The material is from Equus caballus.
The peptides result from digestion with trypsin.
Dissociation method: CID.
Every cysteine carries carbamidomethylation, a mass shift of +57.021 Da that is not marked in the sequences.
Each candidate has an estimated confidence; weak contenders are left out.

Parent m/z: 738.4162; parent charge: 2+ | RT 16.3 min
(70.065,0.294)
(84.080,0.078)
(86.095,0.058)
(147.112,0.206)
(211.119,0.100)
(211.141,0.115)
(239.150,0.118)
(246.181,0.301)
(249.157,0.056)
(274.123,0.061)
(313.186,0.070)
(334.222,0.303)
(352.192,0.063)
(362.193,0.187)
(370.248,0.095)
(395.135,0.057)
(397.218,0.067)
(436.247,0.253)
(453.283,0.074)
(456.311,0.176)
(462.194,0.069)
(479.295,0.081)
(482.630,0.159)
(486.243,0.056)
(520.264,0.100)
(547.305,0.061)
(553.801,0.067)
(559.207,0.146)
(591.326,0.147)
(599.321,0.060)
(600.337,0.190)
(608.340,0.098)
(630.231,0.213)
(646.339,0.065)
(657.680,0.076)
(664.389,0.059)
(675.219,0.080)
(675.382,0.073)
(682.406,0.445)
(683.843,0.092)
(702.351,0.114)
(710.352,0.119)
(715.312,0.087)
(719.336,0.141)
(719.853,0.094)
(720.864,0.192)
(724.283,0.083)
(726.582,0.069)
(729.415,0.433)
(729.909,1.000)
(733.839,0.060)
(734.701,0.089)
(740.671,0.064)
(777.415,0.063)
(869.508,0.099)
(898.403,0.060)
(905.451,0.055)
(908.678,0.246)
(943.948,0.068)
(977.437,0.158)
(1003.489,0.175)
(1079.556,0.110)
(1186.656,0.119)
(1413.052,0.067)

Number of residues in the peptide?
It contains 12 residues.

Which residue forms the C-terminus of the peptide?
Lysine, i.e. K.

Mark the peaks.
{"147.112": "y1 +K", "246.181": "y2 +V", "456.311": "y4 +PI", "682.406": "y6 +PE", "553.801": "y9++ +THW", "370.248": "b3 +QKI", "608.340": "b5 +TH", "239.150": "b2-H2O", "453.283": "b4-H2O", "591.326": "b5-NH3", "777.415": "b6-NH3", "1003.489": "b8-NH3", "729.415": "precursor-H2O++", "729.909": "precursor-NH3++", "211.141": "internal PI", "70.065": "immonium P", "84.080": "immonium K-NH3", "86.095": "immonium L/I"}

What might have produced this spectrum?
  QKITHWPEPIVK - high, 90%

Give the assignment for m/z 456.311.
Peak m/z 456.311 -> y4: the last 4 residues (PIVK), charge 1+.

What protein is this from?
Phosphatidylethanolamine binding protein 4 (PEBP4, A0A9L0T910), residues 178 to 189.

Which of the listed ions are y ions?
y1, y2, y4, y6 and y9.

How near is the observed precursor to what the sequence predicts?
Calculation gives m/z 738.4221, hence an error of -8.0 ppm.